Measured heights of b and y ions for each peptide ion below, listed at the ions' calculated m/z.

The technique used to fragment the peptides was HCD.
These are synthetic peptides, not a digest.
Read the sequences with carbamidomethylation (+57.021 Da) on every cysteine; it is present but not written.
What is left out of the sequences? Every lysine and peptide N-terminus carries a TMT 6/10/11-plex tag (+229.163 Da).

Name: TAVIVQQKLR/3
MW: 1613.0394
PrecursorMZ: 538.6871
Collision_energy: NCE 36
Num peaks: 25
175.119 54 y1
288.203 6 y2
323.234 3 y3^2
331.218 20 b1
387.263 5 y4^2
402.255 25 b2
451.293 6 y5^2
500.827 10 y6^2
501.323 97 b3
557.369 15 y7^2
606.903 21 y8^2
614.407 100 b4
642.422 42 y9^2
645.461 5 y3
663.929 45 b8^2
713.476 39 b5
720.471 44 b9^2
773.519 12 y4
841.534 16 b6
901.578 22 y5
969.593 5 b7
1000.646 21 y6
1113.731 17 y7
1212.799 4 y8
1283.836 6 y9

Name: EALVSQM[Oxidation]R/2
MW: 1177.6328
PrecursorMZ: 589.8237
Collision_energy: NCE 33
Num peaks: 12
175.119 97 y1
359.213 77 b1
430.250 38 b2
537.245 15 y4
543.334 63 b3
636.313 14 y5
642.402 100 b4
729.434 35 b5
749.397 9 y6
820.435 26 y7
857.493 43 b6
1004.528 12 b7

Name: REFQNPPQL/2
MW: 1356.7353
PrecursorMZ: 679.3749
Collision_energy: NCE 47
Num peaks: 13
132.102 23 y1
260.160 27 y2
357.213 86 y3
386.271 55 b1
395.724 66 b4^2
452.746 100 b5^2
454.266 61 y4
501.272 40 b6^2
515.314 26 b2
662.382 59 b3
790.441 44 b4
843.436 12 y7
904.484 71 b5

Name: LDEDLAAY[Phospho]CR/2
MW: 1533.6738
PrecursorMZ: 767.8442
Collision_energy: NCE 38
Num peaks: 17
175.119 39 y1
335.150 12 y2
343.254 33 b1
458.281 67 b2
578.179 9 y3
587.324 15 b3
649.216 12 y4
702.351 100 b4
720.253 22 y5
815.435 33 b5
833.338 79 y6
886.472 45 b6
948.365 15 y7
957.509 33 b7
1077.407 19 y8
1192.434 21 y9
1200.539 8 b8

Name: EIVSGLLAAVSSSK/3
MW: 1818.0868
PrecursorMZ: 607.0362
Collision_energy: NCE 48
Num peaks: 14
359.213 19 b1
376.276 23 y1
463.308 22 y2
472.297 27 b2
550.340 22 y3
571.365 23 b3
637.372 42 y4
658.397 12 b4
715.419 100 b5
736.440 8 y5
807.477 2 y6
828.503 81 b6
941.587 10 b7
1012.624 3 b8

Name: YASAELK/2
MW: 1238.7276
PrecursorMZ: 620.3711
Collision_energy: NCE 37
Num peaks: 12
376.276 100 y1
393.234 42 b1
464.271 49 b2
489.360 43 y2
551.303 32 b3
618.402 20 y3
622.340 23 b4
689.440 21 y4
751.382 59 b5
776.472 38 y5
847.509 54 y6
864.466 23 b6

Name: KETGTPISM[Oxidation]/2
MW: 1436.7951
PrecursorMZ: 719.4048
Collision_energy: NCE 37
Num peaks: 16
166.053 26 y1
253.085 49 y2
366.169 2 y3
437.774 17 b4^2
463.222 20 y4
488.297 100 b5^2
536.824 27 b6^2
587.428 19 b1
593.366 67 b7^2
636.882 26 b8^2
716.471 12 b2
817.518 10 b3
874.540 29 b4
975.588 70 b5
1072.640 5 b6
1185.724 15 b7

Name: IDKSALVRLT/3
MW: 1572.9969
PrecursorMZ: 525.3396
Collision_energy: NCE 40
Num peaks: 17
120.066 6 y1
233.150 6 y2
343.254 12 b1
389.251 3 y3
408.273 7 b3^2
451.789 15 b4^2
458.281 36 b2
487.308 74 b5^2
488.319 11 y4
543.850 100 b6^2
558.869 35 y8^2
593.384 43 b7^2
601.403 7 y5
616.382 16 y9^2
672.440 8 y6
759.472 7 y7
902.571 2 b4

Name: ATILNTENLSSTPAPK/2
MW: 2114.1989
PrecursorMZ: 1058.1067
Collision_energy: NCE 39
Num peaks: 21
301.207 15 b1
376.276 9 y1
402.255 31 b2
473.328 100 y2
515.339 26 b3
544.366 4 y3
628.423 23 b4
641.418 40 y4
742.466 21 y5
829.498 4 y6
843.514 6 b6
916.530 8 y7
972.556 9 b7
1029.614 2 y8
1086.599 13 b8
1143.657 2 y9
1199.683 6 b9
1272.700 2 y10
1286.715 4 b10
1373.747 3 y11
1474.795 2 b12

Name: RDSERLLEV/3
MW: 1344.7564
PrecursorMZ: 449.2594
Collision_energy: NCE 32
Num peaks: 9
118.086 63 y1
193.639 25 b1^2
251.153 100 b2^2
359.190 25 b4^2
437.241 25 b5^2
493.783 12 b6^2
550.325 25 b7^2
614.846 50 b8^2
845.473 38 y7